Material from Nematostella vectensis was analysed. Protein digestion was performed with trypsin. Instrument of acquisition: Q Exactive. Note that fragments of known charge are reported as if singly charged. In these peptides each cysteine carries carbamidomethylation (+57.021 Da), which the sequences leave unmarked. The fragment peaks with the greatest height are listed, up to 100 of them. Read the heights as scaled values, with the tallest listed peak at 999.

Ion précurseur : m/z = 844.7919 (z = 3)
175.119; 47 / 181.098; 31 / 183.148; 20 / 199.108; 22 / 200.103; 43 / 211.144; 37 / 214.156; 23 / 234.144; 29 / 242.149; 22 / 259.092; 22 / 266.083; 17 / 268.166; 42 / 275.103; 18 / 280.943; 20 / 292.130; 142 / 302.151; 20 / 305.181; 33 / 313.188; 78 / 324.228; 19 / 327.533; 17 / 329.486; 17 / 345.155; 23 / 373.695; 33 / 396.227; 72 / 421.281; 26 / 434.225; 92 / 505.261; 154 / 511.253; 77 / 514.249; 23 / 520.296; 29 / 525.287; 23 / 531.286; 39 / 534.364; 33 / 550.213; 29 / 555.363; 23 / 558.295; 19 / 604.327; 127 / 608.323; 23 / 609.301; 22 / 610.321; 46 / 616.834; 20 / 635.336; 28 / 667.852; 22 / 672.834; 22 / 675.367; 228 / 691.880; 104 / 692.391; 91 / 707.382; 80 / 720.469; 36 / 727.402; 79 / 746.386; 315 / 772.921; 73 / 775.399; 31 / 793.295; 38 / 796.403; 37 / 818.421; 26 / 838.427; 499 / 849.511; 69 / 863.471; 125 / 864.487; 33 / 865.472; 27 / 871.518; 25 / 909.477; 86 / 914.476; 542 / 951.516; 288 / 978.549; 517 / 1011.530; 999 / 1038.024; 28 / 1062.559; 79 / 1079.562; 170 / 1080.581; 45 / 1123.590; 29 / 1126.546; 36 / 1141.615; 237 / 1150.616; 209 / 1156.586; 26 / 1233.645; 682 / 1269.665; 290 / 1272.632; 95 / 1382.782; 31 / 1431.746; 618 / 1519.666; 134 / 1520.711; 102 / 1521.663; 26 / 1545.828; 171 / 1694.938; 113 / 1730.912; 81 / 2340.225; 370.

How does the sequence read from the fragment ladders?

From precursor m/z 844.7919 and charge 3+, the neutral mass comes to 2531.354 Da.

y ladder from the C-terminus, baseline water + proton = 19.018:
y2 234.144: +215.126 = perhaps K + S (order unknown)
y3 305.181: +71.037 = A
y4 434.225: +129.044 = E
y5 505.261: +71.036 = A
y6 604.327: +99.066 = V
y7 675.367: +71.040 = A
y8 838.427: +163.060 = Y
y9 951.516: +113.089 = L/I
y10 1079.562: +128.046 = Q
y11 1150.616: +71.054 = A
From the last y ion to the whole peptide (MH+): 1381.75 = an unassigned stretch

The b ions, taken from the N-terminus, build up from a proton (1.007):
b2 211.144: +210.137 = perhaps L/I + P (order unknown)
b3 324.228: +113.084 = L/I
b4 421.281: +97.053 = P
b5 534.364: +113.083 = L/I
b7 720.469: +186.105 = perhaps S + V (order unknown)
b8 849.511: +129.042 = E
b9 978.549: +129.038 = E
b10 1141.615: +163.066 = Y
b11 1269.665: +128.050 = Q
b? 1694.938: +425.273 = an unassigned stretch

The complement of y 1150.616 lies 113.09 from b 1269.665: L/I

Putting the steps together: <210.137>LPL<186.105>EEYQLAQLYAVAEA<215.126>. This is not a full sequence. L is written for L/I.

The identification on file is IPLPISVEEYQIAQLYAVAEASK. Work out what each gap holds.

Gap 210.137 -> IP (210.137)
Gap 186.105 -> SV (186.100)
Gap 215.126 -> SK (215.127)
The peptide's calculated mass is 2531.352 Da.

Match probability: 99%
Peak assignments: 183.148 -> a2; 211.144 -> b2; 234.144 -> y2; 242.149 -> internal AVA; 305.181 -> y3; 313.188 -> internal QIA; 324.228 -> b3; 421.281 -> b4; 434.225 -> y4; 505.261 -> y5; 531.286 -> y10-H2O^2; 534.364 -> b5; 550.213 -> internal EEYQ; 604.327 -> y6; 675.367 -> y7; 720.469 -> b7; 838.427 -> y8; 849.511 -> b8; 951.516 -> y9; 978.549 -> b9; 1062.559 -> y10-NH3; 1079.562 -> y10; 1123.590 -> b10-H2O; 1141.615 -> b10; 1150.616 -> y11; 1269.665 -> b11; 1694.938 -> b15